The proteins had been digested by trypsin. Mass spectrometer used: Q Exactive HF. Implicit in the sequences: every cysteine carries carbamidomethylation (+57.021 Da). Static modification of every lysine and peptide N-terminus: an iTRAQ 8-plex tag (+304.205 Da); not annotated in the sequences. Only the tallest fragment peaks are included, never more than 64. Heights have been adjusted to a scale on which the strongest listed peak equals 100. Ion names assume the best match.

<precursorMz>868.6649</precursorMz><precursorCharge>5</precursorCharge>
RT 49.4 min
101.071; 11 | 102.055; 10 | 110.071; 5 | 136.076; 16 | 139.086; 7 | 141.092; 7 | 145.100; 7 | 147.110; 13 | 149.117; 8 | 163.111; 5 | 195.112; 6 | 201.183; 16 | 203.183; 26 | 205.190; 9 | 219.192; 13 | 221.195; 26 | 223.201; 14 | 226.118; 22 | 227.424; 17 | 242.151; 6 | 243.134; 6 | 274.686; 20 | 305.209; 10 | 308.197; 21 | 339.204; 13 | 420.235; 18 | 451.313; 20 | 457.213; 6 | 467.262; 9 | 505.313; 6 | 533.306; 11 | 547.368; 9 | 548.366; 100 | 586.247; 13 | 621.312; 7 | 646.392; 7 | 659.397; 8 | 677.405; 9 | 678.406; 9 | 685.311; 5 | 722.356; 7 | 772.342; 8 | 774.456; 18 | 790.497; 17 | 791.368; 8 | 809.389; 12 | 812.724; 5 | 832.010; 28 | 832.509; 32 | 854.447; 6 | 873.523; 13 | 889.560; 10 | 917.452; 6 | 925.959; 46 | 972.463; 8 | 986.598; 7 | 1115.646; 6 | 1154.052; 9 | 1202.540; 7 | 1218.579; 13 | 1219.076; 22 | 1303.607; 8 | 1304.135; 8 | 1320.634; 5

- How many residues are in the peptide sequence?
  32 residues in total.

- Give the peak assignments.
  451.31 = y1, 548.37 = y2, 274.69 = y2²⁺, 677.41 = y3, 339.20 = y3²⁺, 790.50 = y4, 889.56 = y5, 678.41 = y9²⁺, 832.01 = y12²⁺, 420.24 = b1, 621.31 = b3, 722.36 = b4, 809.39 = b5, 972.46 = b6, 1202.54 = b8, 1303.61 = b9, 925.96 = b11²⁺, 1154.05 = b16²⁺, 1218.58 = b17²⁺, 659.40 = y3-H2O, 791.37 = b5-H2O, 917.45 = b11-NH3²⁺, 195.11 = PP internal, 226.12 = PQ internal, 243.13 = LE internal, 308.20 = PPL internal, 533.31 = PPLPQ internal, 586.25 = PSSGQE internal, 646.39 = PPLPQL internal, 101.07 = imm. Q, 102.06 = imm. E, 136.08 = imm. Y, 305.21 = cleaved tag, 832.51 = y12²⁺ isotope, 1219.08 = b17²⁺ isotope

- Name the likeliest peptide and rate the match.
  DNSTSYTETKDPSSGQEVAAPPLPQLQVLEPK
Assignment confidence: 99%